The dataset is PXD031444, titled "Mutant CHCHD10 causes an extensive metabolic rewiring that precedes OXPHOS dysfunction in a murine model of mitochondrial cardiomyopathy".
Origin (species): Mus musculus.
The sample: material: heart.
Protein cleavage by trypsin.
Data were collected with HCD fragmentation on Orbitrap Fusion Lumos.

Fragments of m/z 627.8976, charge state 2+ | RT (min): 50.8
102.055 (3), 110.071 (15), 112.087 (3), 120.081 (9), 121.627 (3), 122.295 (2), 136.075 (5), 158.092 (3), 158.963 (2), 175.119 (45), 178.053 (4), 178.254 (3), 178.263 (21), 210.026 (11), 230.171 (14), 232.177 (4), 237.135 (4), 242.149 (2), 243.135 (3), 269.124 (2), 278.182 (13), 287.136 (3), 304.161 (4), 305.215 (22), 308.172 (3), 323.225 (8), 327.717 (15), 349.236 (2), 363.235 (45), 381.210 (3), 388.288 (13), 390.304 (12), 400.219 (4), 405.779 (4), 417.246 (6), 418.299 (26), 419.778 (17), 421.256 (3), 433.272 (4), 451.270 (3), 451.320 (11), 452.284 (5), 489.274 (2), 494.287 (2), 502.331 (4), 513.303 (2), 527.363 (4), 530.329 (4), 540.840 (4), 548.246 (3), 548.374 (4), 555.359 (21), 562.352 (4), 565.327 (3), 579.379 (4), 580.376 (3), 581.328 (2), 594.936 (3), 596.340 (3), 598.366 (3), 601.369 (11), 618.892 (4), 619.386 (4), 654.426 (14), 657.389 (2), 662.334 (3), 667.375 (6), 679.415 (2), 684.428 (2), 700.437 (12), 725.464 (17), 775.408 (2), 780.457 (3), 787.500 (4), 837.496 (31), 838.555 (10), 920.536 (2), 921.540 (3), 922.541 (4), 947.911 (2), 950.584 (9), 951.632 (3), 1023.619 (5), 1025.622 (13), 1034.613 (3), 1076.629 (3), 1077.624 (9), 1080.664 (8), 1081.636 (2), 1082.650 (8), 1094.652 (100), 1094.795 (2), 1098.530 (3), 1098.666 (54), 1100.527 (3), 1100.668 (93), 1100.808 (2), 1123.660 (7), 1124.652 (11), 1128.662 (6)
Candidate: [TMTpro]-LHVAILER
Posterior probability: 99%
Bonds covered: 7 of 7; Protein's organism: Mus musculus; Precursor neutral mass: 1253.781 Da; Residues the ladder does not order: none
Assigned peaks: [(175.119, "y1"), (304.161, "y2"), (417.246, "y3"), (530.329, "y4"), (601.369, "y5"), (700.437, "y6"), (837.496, "y7"), (418.299, "b1"), (555.359, "b2"), (654.426, "b3"), (725.464, "b4"), (363.235, "b4(2+)"), (838.555, "b5"), (419.778, "b5(2+)"), (951.632, "b6"), (540.840, "b7(2+)"), (158.092, "y1-NH3"), (287.136, "y2-NH3"), (400.219, "y3-NH3"), (513.303, "y4-NH3"), (390.304, "a1"), (527.363, "a2"), (618.892, "parent-H2O(2+)"), (619.386, "parent-NH3(2+)"), (308.172, "int(HVA)"), (421.256, "int(HVAI)"), (102.055, "immonium E"), (110.071, "immonium H"), (112.087, "immonium R-NH3"), (305.215, "intact tag")]